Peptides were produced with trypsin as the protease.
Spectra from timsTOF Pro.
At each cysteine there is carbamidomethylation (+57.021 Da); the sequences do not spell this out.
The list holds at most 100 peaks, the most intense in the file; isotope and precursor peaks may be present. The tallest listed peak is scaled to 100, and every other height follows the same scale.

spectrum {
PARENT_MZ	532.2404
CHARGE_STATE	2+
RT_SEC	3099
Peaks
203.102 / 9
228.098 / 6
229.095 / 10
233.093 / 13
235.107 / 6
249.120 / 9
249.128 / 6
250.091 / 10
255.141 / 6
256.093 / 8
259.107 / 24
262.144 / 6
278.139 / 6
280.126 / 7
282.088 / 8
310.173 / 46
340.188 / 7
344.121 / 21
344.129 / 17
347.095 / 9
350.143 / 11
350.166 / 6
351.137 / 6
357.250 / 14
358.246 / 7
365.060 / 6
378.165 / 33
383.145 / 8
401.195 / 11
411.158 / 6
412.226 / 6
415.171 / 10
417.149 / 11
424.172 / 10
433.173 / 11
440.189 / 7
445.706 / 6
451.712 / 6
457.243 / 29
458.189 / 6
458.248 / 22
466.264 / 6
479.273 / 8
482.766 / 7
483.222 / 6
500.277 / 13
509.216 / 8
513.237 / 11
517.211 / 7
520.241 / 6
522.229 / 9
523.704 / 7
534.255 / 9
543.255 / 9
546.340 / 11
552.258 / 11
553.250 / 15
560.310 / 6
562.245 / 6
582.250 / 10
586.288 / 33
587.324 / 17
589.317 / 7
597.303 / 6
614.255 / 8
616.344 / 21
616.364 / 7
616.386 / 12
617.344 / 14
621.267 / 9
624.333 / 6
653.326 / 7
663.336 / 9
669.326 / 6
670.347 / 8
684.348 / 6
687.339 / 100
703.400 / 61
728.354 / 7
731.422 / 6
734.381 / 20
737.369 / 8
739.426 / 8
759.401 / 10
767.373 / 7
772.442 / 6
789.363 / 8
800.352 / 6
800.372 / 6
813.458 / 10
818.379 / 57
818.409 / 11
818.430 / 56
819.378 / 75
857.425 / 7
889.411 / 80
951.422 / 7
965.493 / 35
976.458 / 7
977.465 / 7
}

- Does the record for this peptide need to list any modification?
  None to report.

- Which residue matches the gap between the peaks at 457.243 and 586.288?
  gap=129.045; residue=glutamate (E); residue mass=129.043

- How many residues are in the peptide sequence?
  Number of residues: 9.

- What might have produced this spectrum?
  SSAMTEFYK (secure, 99%)

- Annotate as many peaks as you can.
  310.173 -> y2+ +YK | 457.243 -> y3+ +F | 586.288 -> y4+ +E | 687.339 -> y5+ +T | 818.379 -> y6+ +M | 889.411 -> y7+ +A | 976.458 -> y8+ +S | 669.326 -> y5-H2O+ | 800.372 -> y6-H2O+ | 228.098 -> b3-H2O+ | 378.165 -> int. TEF | 433.173 -> int. AMTE | 977.465 -> y8+ isotope

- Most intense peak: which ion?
  m/z 687.339 is assigned as y5+, that is, the last 5 residues (TEFYK), charge 1+.